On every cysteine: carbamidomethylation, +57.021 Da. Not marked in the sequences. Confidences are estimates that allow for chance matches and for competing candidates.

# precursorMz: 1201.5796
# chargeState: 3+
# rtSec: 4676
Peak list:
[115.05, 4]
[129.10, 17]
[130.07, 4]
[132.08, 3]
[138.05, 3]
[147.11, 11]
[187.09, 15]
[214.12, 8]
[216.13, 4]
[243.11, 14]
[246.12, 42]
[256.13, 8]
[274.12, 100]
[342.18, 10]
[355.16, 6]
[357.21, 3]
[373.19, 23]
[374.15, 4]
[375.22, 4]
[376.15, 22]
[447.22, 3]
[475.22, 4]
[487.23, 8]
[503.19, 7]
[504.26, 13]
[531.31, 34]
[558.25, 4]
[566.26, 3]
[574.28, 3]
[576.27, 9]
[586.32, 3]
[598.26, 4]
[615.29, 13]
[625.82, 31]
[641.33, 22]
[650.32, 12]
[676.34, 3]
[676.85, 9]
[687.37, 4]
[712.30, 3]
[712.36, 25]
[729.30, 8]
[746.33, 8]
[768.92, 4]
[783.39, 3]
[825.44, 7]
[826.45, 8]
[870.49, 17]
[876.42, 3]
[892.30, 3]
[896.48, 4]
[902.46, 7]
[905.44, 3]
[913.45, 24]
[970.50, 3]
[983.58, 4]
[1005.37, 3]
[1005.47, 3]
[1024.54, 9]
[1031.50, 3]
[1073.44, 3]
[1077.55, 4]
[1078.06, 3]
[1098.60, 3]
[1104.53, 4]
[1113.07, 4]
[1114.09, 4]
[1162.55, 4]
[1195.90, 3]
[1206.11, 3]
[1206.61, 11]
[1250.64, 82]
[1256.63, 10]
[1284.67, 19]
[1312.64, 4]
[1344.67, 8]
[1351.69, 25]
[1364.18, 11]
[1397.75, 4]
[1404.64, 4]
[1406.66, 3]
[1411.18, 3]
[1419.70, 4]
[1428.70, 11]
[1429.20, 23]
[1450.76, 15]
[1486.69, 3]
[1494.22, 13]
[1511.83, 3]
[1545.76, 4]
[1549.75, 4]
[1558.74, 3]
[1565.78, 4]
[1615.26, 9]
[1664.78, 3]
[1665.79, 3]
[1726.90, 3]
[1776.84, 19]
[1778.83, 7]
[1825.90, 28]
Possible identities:
1. SWVNQMESQTGEASKLPYDVTPEQALAHEEVK with an M+1 precursor, 90%
Elemental formula: C156H241N41O55S; Monoisotopic mass: 3600.7042 Da; Source protein: Ras GTPase-activating-like protein IQGAP1 (IQGAP1, P46940); Species: Homo sapiens; Precursor neutral mass: 3601.717 Da (M+1 peak)
Ion assignments: 129.10 y1-H2O+, 147.11 y1+, 214.12 int VN, 216.13 int SK, 243.11 int NQ, 246.12 a2+, 274.12 b2+, 342.18 int VNQ, 355.16 int PEQ, 357.21 y3-H2O+, 373.19 b3+, 374.15 int NQM, 375.22 y3+, 376.15 int PYD, 475.22 int PYDV, 487.23 b4+, 503.19 int NQME, 504.26 y4+, 576.27 int PYDVT, 598.26 b5-NH3+, 615.29 b5+, 625.82 y11++, 641.33 y5+, 676.34 y12++, 676.85 y12++ isotope, 712.36 y6+, 729.30 b6-NH3+, 746.33 b6+, 783.39 y14++, 825.44 y7+, 826.45 y7+ isotope, 896.48 y8+, 913.45 y16++, 1024.54 y9+, 1073.44 b9-NH3+, 1077.55 y19++, 1113.07 y20++, 1206.11 y22++, 1206.61 y22++ isotope, 1250.64 y11+, 1256.63 y23++, 1351.69 y12+, 1364.18 y25++, 1419.70 y26-H2O++, 1428.70 y26++, 1429.20 y26++ isotope, 1450.76 y13+, 1494.22 y27++, 1565.78 y14+, 1615.26 y29++, 1664.78 y30++, 1776.84 b16+, 1825.90 y16+

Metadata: The sample was taken from Homo sapiens. Digest: trypsin. Note that fragmentation was by HCD.